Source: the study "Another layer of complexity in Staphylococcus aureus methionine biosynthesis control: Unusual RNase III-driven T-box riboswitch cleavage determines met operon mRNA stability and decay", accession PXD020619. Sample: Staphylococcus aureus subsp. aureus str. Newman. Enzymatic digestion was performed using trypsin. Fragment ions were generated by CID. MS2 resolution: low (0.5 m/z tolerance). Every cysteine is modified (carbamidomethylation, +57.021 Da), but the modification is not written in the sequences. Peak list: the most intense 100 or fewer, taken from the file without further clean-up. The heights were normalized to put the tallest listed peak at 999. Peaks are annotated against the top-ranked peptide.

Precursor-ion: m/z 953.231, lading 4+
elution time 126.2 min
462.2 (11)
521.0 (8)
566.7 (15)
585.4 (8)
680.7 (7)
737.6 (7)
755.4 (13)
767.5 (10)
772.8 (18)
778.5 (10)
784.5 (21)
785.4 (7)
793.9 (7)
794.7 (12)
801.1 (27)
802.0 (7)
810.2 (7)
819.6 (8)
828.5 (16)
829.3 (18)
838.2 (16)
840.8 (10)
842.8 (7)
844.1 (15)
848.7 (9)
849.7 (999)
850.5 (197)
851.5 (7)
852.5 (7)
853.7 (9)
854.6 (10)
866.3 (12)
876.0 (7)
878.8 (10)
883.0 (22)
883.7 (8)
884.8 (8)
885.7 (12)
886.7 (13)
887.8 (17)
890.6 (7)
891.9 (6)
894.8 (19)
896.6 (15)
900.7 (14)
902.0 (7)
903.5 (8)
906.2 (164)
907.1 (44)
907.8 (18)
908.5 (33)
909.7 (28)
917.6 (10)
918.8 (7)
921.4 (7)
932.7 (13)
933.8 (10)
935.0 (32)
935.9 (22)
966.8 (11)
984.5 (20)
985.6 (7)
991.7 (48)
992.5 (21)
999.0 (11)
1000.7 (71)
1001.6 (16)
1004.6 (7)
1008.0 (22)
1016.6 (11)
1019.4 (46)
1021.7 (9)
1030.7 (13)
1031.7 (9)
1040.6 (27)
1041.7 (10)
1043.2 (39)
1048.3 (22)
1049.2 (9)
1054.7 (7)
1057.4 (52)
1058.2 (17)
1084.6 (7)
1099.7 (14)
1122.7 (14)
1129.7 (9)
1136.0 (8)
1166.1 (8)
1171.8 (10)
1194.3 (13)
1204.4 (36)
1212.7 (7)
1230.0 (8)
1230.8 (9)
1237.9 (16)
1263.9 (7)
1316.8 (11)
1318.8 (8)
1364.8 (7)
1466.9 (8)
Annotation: 801.1 [y15++], 849.7 [y16++], 906.2 [y17++], 935.0 [b18-H2O++], 991.7 [b19-H2O++], 1000.7 [b19++], 1040.6 [y9], 1041.7 [y9 isotope], 1043.2 [y29+++], 1057.4 [b20++]
Possible identities:
1) VTVDVGIAEAKPEDYDALLIPGGFSPDHLRGDTEGR (confidence 90%)
Modified residues: none | Chemical formula: C167H261N45O57 | Bond coverage: 5 of 35 | Source protein: Uncharacterized protein SAV1875 (SAV1875, P0A0K0) | Organism: Staphylococcus aureus | Neutral mass: 3808.895 Da